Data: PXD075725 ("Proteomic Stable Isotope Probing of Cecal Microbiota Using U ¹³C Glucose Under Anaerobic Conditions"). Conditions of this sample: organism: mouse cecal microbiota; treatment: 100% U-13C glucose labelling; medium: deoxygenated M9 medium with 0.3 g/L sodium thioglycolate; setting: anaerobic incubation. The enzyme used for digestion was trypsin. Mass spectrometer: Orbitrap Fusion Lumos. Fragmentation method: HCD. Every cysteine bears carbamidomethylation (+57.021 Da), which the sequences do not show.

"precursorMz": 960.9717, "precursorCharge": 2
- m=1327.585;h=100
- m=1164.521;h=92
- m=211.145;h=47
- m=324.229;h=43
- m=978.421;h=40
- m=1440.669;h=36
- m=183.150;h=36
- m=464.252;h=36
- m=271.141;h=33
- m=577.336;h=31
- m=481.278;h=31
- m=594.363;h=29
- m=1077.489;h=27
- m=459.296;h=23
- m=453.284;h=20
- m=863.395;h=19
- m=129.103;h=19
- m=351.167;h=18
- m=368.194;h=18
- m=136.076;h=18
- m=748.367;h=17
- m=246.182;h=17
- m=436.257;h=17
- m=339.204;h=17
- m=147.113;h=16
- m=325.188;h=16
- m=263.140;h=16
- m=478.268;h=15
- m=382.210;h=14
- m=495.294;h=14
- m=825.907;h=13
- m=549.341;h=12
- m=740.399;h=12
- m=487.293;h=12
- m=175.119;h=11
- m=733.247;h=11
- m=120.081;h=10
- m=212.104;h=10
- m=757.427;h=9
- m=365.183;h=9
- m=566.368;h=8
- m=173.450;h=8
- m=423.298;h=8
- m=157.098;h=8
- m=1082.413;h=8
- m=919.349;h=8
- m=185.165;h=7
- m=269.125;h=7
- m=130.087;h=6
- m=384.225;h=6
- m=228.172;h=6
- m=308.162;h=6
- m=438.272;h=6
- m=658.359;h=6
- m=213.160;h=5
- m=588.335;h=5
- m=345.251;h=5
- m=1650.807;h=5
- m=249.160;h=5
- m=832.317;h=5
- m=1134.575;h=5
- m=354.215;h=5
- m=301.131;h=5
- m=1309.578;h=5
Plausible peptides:
1. VGNPLLYSVDDCENVVK (secure, 99%)
Modifications: only the fixed ones
Molecular formula: C83H133N21O29S
Theoretical neutral mass: 1919.9299 Da
Share of listed intensity explained: 81%
Backbone bonds with an ion: 15 of 16
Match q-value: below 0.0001
Neutral mass: 1919.929 Da
Order taken from the database: V1-G2
Annotation:
| m/z | ion |
|---|---|
| 147.11 | y1+ |
| 246.18 | y2+ |
| 345.25 | y3+ |
| 459.30 | y4+ |
| 588.34 | y5+ |
| 748.37 | y6+ |
| 863.40 | y7+ |
| 978.42 | y8+ |
| 1077.49 | y9+ |
| 1164.52 | y10+ |
| 1327.59 | y11+ |
| 1440.67 | y12+ |
| 1650.81 | y14+ |
| 825.91 | y14++ |
| 157.10 | b2+ |
| 271.14 | b3+ |
| 368.19 | b4+ |
| 481.28 | b5+ |
| 594.36 | b6+ |
| 757.43 | b7+ |
| 130.09 | y1-NH3+ |
| 228.17 | y2-H2O+ |
| 1309.58 | y11-H2O+ |
| 351.17 | b4-NH3+ |
| 464.25 | b5-NH3+ |
| 577.34 | b6-NH3+ |
| 740.40 | b7-NH3+ |
| 129.10 | a2+ |
| 453.28 | a5+ |
| 566.37 | a6+ |
| 183.15 | int PL-CO |
| 211.15 | int PL |
| 212.10 | int NP |
| 269.13 | int GNP |
| 324.23 | int PLL |
| 325.19 | int NPL |
| 382.21 | int GNPL |
| 438.27 | int NPLL |
| 487.29 | int PLLY |
| 136.08 | immonium Y |